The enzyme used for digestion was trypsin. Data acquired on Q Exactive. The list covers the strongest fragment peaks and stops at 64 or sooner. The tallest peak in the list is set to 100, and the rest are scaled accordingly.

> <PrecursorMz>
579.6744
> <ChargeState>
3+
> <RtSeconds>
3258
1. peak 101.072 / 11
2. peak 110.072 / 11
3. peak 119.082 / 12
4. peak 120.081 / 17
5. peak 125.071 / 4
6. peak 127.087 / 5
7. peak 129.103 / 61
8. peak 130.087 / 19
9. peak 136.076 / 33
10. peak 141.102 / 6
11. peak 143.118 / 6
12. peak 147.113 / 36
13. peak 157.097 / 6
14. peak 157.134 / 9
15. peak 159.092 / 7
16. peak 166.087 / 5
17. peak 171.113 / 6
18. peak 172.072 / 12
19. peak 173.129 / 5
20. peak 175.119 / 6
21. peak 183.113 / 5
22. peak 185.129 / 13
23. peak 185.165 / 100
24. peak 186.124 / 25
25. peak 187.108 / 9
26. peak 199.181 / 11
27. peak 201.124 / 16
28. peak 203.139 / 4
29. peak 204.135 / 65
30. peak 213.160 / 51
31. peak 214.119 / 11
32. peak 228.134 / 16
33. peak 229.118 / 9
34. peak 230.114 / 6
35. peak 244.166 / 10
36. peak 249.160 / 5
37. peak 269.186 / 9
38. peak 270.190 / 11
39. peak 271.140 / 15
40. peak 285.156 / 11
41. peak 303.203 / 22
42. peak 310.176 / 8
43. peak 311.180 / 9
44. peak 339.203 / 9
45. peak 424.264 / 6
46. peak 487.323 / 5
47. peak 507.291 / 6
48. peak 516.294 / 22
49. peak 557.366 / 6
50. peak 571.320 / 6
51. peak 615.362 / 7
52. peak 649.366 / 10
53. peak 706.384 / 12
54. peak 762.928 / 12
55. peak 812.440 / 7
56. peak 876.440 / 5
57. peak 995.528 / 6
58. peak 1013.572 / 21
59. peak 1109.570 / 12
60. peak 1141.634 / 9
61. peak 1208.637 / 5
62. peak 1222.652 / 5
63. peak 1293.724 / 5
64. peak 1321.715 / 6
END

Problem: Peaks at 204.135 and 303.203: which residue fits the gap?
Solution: A residue mass of 99.068, that of valine (V), matches the observed gap of 99.068.

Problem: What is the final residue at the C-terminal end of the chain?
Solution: Residue: lysine (K).

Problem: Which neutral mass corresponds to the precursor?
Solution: Mass (neutral) 1736.001 Da, computed as (m/z − 1.00728) × 3.

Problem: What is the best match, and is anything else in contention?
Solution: VLLNGVQPSRADALVGK, 0.99

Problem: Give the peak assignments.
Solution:
101.072 imm Q
129.103 y1-H2O
130.087 y1-NH3
147.113 y1
157.097 int. GV
157.134 int. AL-CO
172.072 int. NG
185.129 int. AL
185.165 a2
186.124 y2-H2O
187.108 y2-NH3
204.135 y2
213.160 b2
228.134 int. LN
244.166 y5²⁺
271.140 int. NGV
285.156 int. LNG
303.203 y3
487.323 y5
507.291 y10²⁺
571.320 y11²⁺
649.366 y13²⁺
706.384 y14²⁺
762.928 y15²⁺
1013.572 y10
1141.634 y11
1293.724 a13
1321.715 b13

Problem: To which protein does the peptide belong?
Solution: Complement C3 (C3, Q2UVX4, Bos taurus), residues 305 to 321 (shared; other genes: 1).

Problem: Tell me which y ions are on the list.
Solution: y1, y2, y3, y5, y10, y11, y13, y14 and y15.

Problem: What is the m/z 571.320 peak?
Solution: For m/z 571.320, the assignment is y11²⁺: the last 11 residues (QPSRADALVGK), charge 2+.